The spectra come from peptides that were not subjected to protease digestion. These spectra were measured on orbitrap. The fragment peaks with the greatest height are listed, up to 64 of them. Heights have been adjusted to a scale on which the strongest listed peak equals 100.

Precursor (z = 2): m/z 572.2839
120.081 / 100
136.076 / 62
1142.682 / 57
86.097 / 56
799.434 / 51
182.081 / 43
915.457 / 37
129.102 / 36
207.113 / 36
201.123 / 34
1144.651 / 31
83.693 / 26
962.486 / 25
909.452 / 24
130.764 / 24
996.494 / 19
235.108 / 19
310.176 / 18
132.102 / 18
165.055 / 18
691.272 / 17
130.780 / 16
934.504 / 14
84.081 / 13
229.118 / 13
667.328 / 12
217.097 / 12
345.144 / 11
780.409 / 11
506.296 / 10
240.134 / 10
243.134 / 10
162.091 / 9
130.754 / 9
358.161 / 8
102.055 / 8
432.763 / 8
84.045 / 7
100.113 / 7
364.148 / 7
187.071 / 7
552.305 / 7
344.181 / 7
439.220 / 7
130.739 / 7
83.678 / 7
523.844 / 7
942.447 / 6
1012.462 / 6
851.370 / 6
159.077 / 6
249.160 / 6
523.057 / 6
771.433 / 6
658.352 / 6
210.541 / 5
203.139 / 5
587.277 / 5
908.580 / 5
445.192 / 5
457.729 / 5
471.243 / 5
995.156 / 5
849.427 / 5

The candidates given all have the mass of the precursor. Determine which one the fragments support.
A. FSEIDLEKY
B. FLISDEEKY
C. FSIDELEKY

Select A (FSEIDLEKY). The counts of b and y ions that match are 11 for A, 5 for B and 8 for C.

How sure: 99%
Peak identities:
mz,ion
84.045,immonium E-H2O
84.081,immonium K-NH3
86.097,immonium L/I
102.055,immonium E
120.081,immonium F
136.076,immonium Y
182.081,y_1
201.123,int(ID-CO)
207.113,a_2
217.097,b_2-H2O
229.118,int(ID)
235.108,b_2
243.134,int(EI)
310.176,y_2
358.161,int(EID)
364.148,b_3
439.220,y_3
445.192,int(SEID)
471.243,int(EIDL)
552.305,y_4
667.328,y_5
780.409,y_6
909.452,y_7
962.486,b_8
996.494,y_8